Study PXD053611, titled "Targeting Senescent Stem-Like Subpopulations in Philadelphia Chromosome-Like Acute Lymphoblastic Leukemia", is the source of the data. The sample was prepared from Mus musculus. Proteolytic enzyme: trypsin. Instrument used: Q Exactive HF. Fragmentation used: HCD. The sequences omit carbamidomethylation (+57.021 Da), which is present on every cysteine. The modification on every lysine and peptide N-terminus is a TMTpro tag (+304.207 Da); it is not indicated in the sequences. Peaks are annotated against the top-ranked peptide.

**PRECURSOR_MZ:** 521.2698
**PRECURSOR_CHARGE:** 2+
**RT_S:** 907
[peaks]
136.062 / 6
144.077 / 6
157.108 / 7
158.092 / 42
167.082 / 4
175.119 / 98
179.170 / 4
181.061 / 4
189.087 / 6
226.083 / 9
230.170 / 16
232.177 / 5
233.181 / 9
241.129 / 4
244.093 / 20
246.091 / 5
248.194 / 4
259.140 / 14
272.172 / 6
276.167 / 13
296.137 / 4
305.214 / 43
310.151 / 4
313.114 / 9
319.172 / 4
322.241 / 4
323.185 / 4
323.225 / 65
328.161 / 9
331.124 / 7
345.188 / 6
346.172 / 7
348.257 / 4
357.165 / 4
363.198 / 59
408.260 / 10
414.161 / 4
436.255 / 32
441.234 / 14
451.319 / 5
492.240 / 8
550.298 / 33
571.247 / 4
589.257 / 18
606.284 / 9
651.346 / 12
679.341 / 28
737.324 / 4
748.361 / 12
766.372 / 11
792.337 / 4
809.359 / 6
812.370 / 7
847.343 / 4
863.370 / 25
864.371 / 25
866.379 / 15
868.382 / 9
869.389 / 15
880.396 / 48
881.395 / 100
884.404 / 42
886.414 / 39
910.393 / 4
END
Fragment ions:
- y1, 175.119
- y2, 276.167
- y4, 492.240
- y6, 606.284
- b1, 436.255
- b3, 550.298
- b4, 651.346
- b5, 766.372
- y1-H2O, 157.108
- y1-NH3, 158.092
- y2-NH3, 259.140
- y6-NH3, 589.257
- b5-H2O, 748.361
- a1, 408.260
- internal GGTD, 331.124
- tag ion, 305.214
Peptide: MGGTDTR 95%
Molecular formula: C35[13C]7H73N11[15N]2O15S
Calculated monoisotopic mass: 1040.5245 Da
Intensity explained: 35%
Measured neutral mass: 1040.525 Da
Order not shown by the fragments: none